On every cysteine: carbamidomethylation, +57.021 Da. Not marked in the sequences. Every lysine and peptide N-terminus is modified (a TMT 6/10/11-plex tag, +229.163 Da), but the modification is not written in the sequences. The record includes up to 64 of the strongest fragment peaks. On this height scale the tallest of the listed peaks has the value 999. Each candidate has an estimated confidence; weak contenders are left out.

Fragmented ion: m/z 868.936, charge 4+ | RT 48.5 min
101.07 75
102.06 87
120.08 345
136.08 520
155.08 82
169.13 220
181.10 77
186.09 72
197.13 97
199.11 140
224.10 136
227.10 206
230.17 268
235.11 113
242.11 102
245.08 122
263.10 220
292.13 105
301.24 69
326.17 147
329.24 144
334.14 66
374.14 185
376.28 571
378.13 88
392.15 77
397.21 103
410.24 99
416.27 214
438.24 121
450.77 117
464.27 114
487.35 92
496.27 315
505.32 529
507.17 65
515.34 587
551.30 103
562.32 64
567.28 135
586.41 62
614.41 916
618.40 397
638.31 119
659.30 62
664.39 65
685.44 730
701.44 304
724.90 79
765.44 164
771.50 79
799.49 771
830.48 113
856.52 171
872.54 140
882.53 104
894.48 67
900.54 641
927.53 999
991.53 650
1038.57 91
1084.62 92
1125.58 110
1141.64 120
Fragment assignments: immonium Q at 101.07 | immonium E at 102.06 | immonium F at 120.08 | immonium Y at 136.08 | int. GP at 155.08 | int. PV-28 at 169.13 | int. TP-18 at 181.10 | int. AN at 186.09 | int. PV at 197.13 | int. TP at 199.11 | int. PSG-18 at 224.10 | int. PE at 227.10 | intact tag at 230.17 | int. FD-28 at 235.11 | int. PSG at 242.11 | int. DE at 245.08 | int. FD at 263.10 | int. YQ at 292.13 | a1 at 301.24 | int. PVE at 326.17 | b1 at 329.24 | int. AFD at 334.14 | int. PEM(+15.99) at 374.14 | y1 at 376.28 | int. DFD at 378.13 | int. FDE at 392.15 | int. PVEA at 397.21 | b2 at 416.27 | int. PSGPV at 438.24 | y6-64^2 at 464.27 | y6^2 at 496.27 | y2 at 505.32 | int. DFDE at 507.17 | b3 at 515.34 | y7-18^2 at 551.30 | int. PSGPVE at 567.28 | a4 at 586.41 | b4 at 614.41 | y3 at 618.40 | int. PVEAFD at 659.30 | b5 at 685.44 | y4-64 at 701.44 | y4 at 765.44 | a6 at 771.50 | b6 at 799.49 | y5-64 at 830.48 | a7 at 872.54 | y5 at 894.48 | b7 at 900.54 | y6-64 at 927.53 | y6 at 991.53 | b9 at 1084.62 | b10 at 1141.64
Top hit: VSVVANTPSGPVEAFDFDEYQPEM(+15.99)LEK (0.99)
Mods: oxidation on M24
Elemental formula: C150[13C]8H240N32[15N]2O51S
Monoisotopic mass: 3471.7161 Da
Bond coverage: 15 of 26
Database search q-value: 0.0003
From protein: Collagen alpha-3(VI) chain (COL6A3, P12111)
Residues: 1887-1913
Protein's organism: Homo sapiens
Neutral mass: 3471.715 Da
Order not shown by the fragments: P8-S9, P11-Q21

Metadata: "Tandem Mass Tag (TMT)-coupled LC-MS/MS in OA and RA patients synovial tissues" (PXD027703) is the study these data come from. Sample source (organism): Homo sapiens. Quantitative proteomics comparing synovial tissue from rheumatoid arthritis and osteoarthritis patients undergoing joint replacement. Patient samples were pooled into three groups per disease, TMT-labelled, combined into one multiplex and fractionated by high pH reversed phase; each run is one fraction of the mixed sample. Sample details: run type: fraction series; material: synovial tissue; mixed groups: rheumatoid arthritis pools and osteoarthritis pools; extract: high pH reversed-phase peptide fraction. Digestion was done with trypsin. Spectra were recorded on Q Exactive using HCD fragmentation.